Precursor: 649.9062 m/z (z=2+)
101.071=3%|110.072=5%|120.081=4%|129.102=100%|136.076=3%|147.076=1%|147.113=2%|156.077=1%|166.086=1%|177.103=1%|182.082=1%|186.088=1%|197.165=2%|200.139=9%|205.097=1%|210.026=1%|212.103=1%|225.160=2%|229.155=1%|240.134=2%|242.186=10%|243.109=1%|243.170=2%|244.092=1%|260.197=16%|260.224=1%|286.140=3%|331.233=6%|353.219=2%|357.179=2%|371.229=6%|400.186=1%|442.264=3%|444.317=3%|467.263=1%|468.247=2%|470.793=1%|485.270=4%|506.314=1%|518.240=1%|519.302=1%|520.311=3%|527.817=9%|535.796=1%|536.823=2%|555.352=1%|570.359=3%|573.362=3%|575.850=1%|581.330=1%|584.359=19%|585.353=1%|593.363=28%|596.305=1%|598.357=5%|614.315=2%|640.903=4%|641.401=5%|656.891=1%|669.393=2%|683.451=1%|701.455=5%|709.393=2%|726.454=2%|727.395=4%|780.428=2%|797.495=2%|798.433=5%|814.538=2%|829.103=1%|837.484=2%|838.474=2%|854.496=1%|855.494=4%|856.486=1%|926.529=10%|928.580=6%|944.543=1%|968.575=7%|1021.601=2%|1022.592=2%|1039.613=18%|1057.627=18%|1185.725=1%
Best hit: IKENLKEIAKL (near certain)
Formula: C59H107N15O17
Matched intensity: 52%
Cleavages seen: 10 of 10
From protein: Methylmalonate-semialdehyde/malonate-semialdehyde dehydrogenase [acylating], mitochondrial (ALDH6A1, Q02252)
Residues: 112-122
Species: Homo sapiens
Measured neutral mass: 1297.798 Da
Interpreted peaks:
| m/z | ion |
|---|---|
| 260.197 | y2 |
| 331.233 | y3 |
| 444.317 | y4 |
| 573.362 | y5 |
| 701.455 | y6 |
| 814.538 | y7 |
| 928.580 | y8 |
| 1057.627 | y9 |
| 1185.725 | y10 |
| 593.363 | y10++ |
| 242.186 | b2 |
| 371.229 | b3 |
| 485.270 | b4 |
| 598.357 | b5 |
| 726.454 | b6 |
| 855.494 | b7 |
| 968.575 | b8 |
| 1039.613 | b9 |
| 520.311 | b9++ |
| 584.359 | b10++ |
| 243.170 | y2-NH3 |
| 555.352 | y5-H2O |
| 683.451 | y6-H2O |
| 225.160 | b2-NH3 |
| 353.219 | b3-H2O |
| 467.263 | b4-H2O |
| 468.247 | b4-NH3 |
| 581.330 | b5-NH3 |
| 837.484 | b7-H2O |
| 838.474 | b7-NH3 |
| 1021.601 | b9-H2O |
| 1022.592 | b9-NH3 |
| 575.850 | b10-NH3++ |
| 570.359 | a5 |
| 640.903 | precursor-H2O++ |
| 200.139 | int(AK) |
| 244.092 | int(EN) |
| 357.179 | int(ENL) |
| 442.264 | int(KEIA) |
| 641.401 | precursor-H2O++ iso1 |

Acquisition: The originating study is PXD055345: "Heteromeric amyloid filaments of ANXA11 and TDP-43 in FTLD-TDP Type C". Sample: Homo sapiens. Sample details: material: prefrontal cortex, sarkosyl-insoluble filament extract; clinical group: FTLD-TDP type C; extract: sarkosyl-insoluble, chymotrypsin digest; fraction: 4. The digestion used chymotrypsin. Acquisition details: instrument Q Exactive Plus, fragmentation HCD.